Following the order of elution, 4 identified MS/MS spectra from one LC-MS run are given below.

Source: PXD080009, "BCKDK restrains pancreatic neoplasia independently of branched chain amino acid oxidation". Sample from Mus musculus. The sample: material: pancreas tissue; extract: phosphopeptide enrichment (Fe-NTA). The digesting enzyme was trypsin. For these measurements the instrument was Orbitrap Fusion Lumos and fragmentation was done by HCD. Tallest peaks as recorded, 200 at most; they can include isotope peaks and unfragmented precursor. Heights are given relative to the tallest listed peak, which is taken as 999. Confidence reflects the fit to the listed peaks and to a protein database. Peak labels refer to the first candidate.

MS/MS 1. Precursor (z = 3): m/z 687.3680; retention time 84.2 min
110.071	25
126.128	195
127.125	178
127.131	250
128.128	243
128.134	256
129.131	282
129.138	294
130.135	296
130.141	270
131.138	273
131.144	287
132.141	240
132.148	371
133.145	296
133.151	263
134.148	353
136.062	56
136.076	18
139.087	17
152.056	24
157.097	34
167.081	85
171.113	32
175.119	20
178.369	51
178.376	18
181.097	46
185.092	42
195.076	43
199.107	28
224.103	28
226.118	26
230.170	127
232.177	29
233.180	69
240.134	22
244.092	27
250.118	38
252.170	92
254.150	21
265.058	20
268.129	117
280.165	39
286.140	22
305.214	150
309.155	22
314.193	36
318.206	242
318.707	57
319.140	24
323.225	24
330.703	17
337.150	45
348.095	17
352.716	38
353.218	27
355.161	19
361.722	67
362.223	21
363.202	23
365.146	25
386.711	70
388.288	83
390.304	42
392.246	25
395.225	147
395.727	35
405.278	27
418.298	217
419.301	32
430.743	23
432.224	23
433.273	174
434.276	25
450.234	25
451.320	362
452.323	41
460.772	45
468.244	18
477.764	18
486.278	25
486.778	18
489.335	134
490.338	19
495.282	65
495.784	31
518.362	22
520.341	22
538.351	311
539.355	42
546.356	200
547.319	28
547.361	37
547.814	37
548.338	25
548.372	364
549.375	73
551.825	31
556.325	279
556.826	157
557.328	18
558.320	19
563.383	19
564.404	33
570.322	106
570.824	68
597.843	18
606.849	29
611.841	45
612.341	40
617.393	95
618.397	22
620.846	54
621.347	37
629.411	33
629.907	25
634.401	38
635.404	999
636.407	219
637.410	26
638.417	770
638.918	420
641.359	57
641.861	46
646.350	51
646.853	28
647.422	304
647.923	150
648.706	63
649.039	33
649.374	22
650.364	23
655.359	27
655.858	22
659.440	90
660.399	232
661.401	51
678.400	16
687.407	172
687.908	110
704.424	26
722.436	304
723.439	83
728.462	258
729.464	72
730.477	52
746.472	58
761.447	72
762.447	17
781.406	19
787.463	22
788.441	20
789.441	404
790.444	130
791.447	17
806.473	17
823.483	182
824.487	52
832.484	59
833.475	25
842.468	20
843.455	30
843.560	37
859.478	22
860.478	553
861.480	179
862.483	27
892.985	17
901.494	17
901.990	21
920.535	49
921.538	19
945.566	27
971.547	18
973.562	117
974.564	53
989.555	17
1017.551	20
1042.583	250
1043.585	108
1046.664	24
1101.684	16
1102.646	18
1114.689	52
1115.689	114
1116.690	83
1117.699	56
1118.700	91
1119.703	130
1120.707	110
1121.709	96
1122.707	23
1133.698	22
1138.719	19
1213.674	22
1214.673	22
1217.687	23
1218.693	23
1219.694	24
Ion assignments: 126.128 reporter, 127.125 reporter, 127.131 reporter, 128.128 reporter, 128.134 reporter, 129.131 reporter, 129.138 reporter, 130.135 reporter, 130.141 reporter, 131.138 reporter, 131.144 reporter, 132.141 reporter, 132.148 reporter, 133.145 reporter, 133.151 reporter, 134.148 reporter, 157.097 internal-SP-CO, 167.081 internal-SP-H2O, 171.113 internal-PT-CO, 181.097 internal-PT-H2O, 185.092 internal-SP, 199.107 internal-PT, 244.092 internal-NE, 265.058 internal-S(ph)P, 268.129 internal-PTS-H2O, 286.140 internal-PTS, 305.214 tag ion, 318.206 y3^2, 318.707 y3^2+i, 352.716 y4-H2O^2, 353.218 y4-H2O^2+i, 361.722 y4^2, 362.223 y4^2+i, 390.304 a1, 418.298 b1, 419.301 b1+i, 451.320 y1, 452.323 y1+i, 460.772 y6^2, 489.335 b2, 490.338 b2+i, 495.282 y7-H3PO4^2, 495.784 y7-H3PO4^2+i, 518.362 a3, 520.341 y2-H2O, 538.351 y2, 539.355 y2+i, 546.356 b3, 547.361 b3+i, 551.825 y8-H3PO4^2, 617.393 y3-H2O, 618.397 y3-H2O+i, 635.404 y3, 636.407 y3+i, 637.410 y3+2i, 660.399 b4, 661.401 b4+i, 704.424 y4-H2O, 722.436 y4, 723.439 y4+i, 761.447 a5, 762.447 a5+i, 789.441 b5, 790.444 b5+i, 791.447 b5+2i, 823.483 y5, 824.487 y5+i, 832.484 a6, 842.468 b6-H2O, 843.455 b6-NH3, 860.478 b6, 861.480 b6+i, 862.483 b6+2i, 920.535 y6, 921.538 y6+i, 945.566 a7, 973.562 b7, 974.564 b7+i, 989.555 y7-H3PO4, 1042.583 b8-H3PO4, 1043.585 b8-H3PO4+i, 1102.646 y8-H3PO4
Putative peptide: (tmtpro)-LAGNEALS(ph)PTSPSK(tmtpro)
Match confidence: 99%
Protein's organism: Mus musculus

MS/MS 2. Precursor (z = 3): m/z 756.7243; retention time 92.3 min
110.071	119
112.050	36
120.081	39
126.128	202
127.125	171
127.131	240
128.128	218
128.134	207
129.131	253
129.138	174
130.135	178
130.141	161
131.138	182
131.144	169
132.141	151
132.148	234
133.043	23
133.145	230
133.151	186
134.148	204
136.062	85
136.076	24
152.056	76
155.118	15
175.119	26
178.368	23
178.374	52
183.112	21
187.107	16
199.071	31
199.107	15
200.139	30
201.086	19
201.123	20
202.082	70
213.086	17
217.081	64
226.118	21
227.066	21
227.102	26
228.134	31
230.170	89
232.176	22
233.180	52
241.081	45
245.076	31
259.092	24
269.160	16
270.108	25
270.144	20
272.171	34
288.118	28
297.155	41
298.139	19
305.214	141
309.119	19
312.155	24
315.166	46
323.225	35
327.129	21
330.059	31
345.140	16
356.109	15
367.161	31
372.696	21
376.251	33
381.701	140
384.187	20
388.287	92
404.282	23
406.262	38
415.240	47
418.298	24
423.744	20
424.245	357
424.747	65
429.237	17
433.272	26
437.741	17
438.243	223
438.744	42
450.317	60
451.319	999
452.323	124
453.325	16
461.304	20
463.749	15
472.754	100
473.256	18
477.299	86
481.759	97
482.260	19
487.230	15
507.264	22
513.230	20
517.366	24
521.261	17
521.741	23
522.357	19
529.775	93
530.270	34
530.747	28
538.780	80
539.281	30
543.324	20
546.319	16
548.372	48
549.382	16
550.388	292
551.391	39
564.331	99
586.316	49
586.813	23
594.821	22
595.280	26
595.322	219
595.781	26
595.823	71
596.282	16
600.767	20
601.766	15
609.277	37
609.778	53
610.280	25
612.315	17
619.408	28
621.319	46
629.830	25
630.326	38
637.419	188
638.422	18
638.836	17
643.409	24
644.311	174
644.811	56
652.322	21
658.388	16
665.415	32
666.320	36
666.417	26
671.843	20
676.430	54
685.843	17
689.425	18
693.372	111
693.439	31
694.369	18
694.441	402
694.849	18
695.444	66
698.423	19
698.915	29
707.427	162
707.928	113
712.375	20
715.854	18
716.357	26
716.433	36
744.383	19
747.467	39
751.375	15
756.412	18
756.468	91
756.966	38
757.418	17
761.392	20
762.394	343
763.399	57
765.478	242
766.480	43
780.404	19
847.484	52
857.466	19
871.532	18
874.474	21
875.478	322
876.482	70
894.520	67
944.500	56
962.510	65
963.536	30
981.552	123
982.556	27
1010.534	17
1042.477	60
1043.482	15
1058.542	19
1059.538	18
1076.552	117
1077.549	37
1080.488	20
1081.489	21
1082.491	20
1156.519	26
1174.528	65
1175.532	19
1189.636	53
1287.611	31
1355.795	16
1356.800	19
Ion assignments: 126.128 reporter, 127.125 reporter, 127.131 reporter, 128.128 reporter, 128.134 reporter, 129.131 reporter, 129.138 reporter, 130.135 reporter, 130.141 reporter, 131.138 reporter, 131.144 reporter, 132.141 reporter, 132.148 reporter, 133.145 reporter, 133.151 reporter, 134.148 reporter, 183.112 internal-IS-H2O, 187.107 internal-SV, 199.071 internal-SE-H2O, 200.139 internal-NL-CO, 201.086 internal-EA, 201.123 internal-IS, 202.082 internal-SN, 217.081 internal-SE, 228.134 internal-NL, 270.108 internal-ASE-H2O, 288.118 internal-ASE, 297.155 internal-ISN-H2O, 305.214 tag ion, 315.166 internal-ISN, 345.140 internal-SEAG, 406.262 b1, 451.319 y1, 452.323 y1+i, 453.325 y1+2i, 477.299 b2, 546.319 b3-H2O, 550.388 y2, 551.391 y2+i, 564.331 b3, 619.408 y3-H2O, 637.419 y3, 638.422 y3+i, 676.430 y4-H2O, 693.372 b4, 694.369 b4+i, 694.441 y4, 695.444 y4+i, 747.467 y5-H2O, 762.394 b5-H3PO4, 763.399 b5-H3PO4+i, 765.478 y5, 766.480 y5+i, 875.478 b6-H3PO4, 876.482 b6-H3PO4+i, 894.520 y6, 962.510 b7-H3PO4, 963.536 y7-H2O, 981.552 y7, 982.556 y7+i, 1042.477 b7-H2O, 1043.482 b7-H2O+i, 1076.552 b8-H3PO4, 1077.549 b8-H3PO4+i, 1156.519 b8-H2O, 1174.528 b8, 1175.532 b8+i, 1189.636 b9-H3PO4, 1287.611 b9
Putative peptide: (tmtpro)-TASES(ph)ISNLSEAGSVK(tmtpro)
Match confidence: 99%
Protein's organism: Mus musculus

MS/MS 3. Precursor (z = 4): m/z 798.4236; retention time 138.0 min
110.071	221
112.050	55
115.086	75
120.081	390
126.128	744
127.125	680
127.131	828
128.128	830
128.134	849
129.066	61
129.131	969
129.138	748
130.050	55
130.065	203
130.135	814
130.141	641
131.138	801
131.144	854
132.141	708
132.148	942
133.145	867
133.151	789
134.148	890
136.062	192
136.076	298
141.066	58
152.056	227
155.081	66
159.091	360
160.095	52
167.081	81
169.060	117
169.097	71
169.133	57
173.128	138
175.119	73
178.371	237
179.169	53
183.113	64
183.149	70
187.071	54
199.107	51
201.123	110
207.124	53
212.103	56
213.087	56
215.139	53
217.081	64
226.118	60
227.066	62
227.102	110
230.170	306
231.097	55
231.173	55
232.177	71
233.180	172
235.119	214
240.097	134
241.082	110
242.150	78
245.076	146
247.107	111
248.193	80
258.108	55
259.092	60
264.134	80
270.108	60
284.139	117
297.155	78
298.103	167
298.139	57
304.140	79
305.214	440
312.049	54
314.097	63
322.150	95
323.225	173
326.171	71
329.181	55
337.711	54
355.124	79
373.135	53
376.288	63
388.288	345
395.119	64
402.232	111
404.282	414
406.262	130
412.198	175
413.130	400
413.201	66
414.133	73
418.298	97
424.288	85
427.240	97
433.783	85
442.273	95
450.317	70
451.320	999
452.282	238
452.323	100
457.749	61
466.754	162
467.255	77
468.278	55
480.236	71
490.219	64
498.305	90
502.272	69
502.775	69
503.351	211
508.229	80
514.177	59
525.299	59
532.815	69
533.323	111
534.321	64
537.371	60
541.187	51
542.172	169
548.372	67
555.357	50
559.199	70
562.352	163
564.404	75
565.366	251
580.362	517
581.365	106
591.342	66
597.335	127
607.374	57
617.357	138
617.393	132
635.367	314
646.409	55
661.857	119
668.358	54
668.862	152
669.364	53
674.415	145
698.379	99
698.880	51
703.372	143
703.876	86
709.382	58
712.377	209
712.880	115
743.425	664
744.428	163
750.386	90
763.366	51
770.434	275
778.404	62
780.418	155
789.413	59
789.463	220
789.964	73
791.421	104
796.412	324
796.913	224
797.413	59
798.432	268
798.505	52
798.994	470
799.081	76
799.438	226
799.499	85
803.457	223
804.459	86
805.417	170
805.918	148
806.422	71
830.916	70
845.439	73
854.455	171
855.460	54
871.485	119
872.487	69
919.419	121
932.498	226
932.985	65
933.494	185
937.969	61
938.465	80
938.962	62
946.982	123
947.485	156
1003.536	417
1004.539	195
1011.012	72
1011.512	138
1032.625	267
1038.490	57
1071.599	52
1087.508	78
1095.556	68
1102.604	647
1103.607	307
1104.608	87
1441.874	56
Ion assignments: 110.071 imm(H), 126.128 reporter, 127.125 reporter, 127.131 reporter, 128.128 reporter, 128.134 reporter, 129.131 reporter, 129.138 reporter, 130.135 reporter, 130.141 reporter, 131.138 reporter, 131.144 reporter, 132.141 reporter, 132.148 reporter, 133.145 reporter, 133.151 reporter, 134.148 reporter, 136.076 imm(Y), 159.091 imm(W), 160.095 imm(W)+i, 169.060 internal-GE-H2O, 173.128 internal-SL-CO, 183.113 internal-SL-H2O, 187.071 internal-GE, 201.123 internal-SL, 207.124 internal-PH-CO, 231.097 internal-EE-CO, 235.119 internal-PH, 241.082 internal-EE-H2O, 242.150 internal-LQ, 259.092 internal-EE, 284.139 internal-WP, 304.140 internal-PHS-H2O, 305.214 tag ion, 322.150 internal-PHS, 329.181 internal-SLQ, 376.288 a1, 404.282 b1, 412.198 internal-PWQ, 413.201 internal-PWQ+i, 427.240 y4-H2O^2, 451.320 y1, 452.323 y1+i, 503.351 b2, 508.229 internal-PHSW, 562.352 y2-H2O, 580.362 y2, 581.365 y2+i, 617.393 b3, 668.862 b10^2, 669.364 b10^2+i, 674.415 b4, 703.372 b11-H2O^2, 703.876 b11-H2O^2+i, 712.377 b11^2, 712.880 b11^2+i, 743.425 y3, 744.428 y3+i, 796.412 b12-H2O^2, 796.913 b12-H2O^2+i, 797.413 b12-H2O^2+2i, 803.457 b5, 804.459 b5+i, 805.417 b12^2, 805.918 b12^2+i, 806.422 b12^2+2i, 854.455 y4-NH3, 855.460 y4-NH3+i, 871.485 y4, 872.487 y4+i, 932.498 b6, 933.494 b6+i, 937.969 b14-H2O^2, 938.465 b14-NH3^2, 938.962 b14-NH3^2+i, 946.982 b14^2, 947.485 b14^2+i, 1003.536 b7, 1004.539 b7+i, 1011.012 b15^2, 1011.512 b15^2+i, 1071.599 y6, 1095.556 b17-NH3^2, 1102.604 b8, 1103.607 b8+i, 1104.608 b8+2i
Putative peptide: (tmtpro)-VVNGEEAVPHSWPWQVSLQYEK(tmtpro)
Match confidence: 99%
Protein's organism: Mus musculus

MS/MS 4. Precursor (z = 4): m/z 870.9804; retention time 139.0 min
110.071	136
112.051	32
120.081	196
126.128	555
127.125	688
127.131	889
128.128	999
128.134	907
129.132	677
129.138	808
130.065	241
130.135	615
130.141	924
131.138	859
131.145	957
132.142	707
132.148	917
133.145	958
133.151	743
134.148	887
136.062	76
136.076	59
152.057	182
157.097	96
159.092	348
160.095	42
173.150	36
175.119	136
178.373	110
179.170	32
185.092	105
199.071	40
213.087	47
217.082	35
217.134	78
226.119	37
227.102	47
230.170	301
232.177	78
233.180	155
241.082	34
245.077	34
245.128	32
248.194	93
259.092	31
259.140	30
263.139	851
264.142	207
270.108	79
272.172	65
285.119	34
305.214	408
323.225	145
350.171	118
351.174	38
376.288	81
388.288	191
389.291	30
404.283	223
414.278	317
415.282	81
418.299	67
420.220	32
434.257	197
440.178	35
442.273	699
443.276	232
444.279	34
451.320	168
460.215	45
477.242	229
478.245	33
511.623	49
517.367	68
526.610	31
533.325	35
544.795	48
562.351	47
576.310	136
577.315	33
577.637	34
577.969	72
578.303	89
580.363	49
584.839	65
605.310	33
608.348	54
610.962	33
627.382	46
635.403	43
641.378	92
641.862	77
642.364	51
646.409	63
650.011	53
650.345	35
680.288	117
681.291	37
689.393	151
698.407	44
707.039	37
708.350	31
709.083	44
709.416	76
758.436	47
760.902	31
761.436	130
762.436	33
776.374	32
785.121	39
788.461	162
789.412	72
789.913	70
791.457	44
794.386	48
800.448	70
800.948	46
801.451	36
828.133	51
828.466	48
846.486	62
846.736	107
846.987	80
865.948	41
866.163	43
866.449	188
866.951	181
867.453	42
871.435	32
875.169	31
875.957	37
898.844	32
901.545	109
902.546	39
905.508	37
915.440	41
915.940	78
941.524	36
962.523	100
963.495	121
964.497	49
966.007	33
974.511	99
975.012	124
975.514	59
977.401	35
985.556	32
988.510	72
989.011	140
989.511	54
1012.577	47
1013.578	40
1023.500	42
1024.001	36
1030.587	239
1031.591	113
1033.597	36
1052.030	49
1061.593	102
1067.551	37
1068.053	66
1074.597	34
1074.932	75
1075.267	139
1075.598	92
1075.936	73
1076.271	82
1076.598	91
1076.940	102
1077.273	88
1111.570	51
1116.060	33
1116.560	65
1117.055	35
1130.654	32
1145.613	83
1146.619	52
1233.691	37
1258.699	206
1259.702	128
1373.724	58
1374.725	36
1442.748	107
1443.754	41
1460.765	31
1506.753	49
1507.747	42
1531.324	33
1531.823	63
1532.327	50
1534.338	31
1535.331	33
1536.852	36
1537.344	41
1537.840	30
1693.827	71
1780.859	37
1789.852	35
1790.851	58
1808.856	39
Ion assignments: 126.128 reporter, 127.125 reporter, 127.131 reporter, 128.128 reporter, 128.134 reporter, 129.132 reporter, 129.138 reporter, 130.135 reporter, 130.141 reporter, 131.138 reporter, 131.145 reporter, 132.142 reporter, 132.148 reporter, 133.145 reporter, 133.151 reporter, 134.148 reporter, 175.119 y1, 259.140 y2-NH3, 305.214 tag ion, 376.288 a1, 404.283 b1, 420.220 y4, 442.273 y9-H2O^2, 460.215 y5-NH3, 477.242 y5, 478.245 y5+i, 517.367 b2, 576.310 y6, 577.315 y6+i, 646.409 b3, 689.393 y7, 761.436 b4, 762.436 b4+i, 788.461 y8, 846.486 parent-H3PO4^4, 846.736 parent-H3PO4^4+i, 846.987 parent-H3PO4^4+2i, 901.545 y9, 902.546 y9+i, 963.495 b6, 964.497 b6+i, 1012.577 y10-H2O, 1013.578 y10-H2O+i, 1030.587 y10, 1031.591 y10+i, 1145.613 y11, 1146.619 y11+i, 1258.699 y12, 1259.702 y12+i, 1373.724 y13, 1374.725 y13+i, 1442.748 y14-H3PO4, 1443.754 y14-H3PO4+i
Putative peptide: (tmtpro)-VLEDSDLK(tmtpro)K(tmtpro)S(ph)DIDEIVLVGGSTR
Match confidence: 98%
Protein's organism: Mus musculus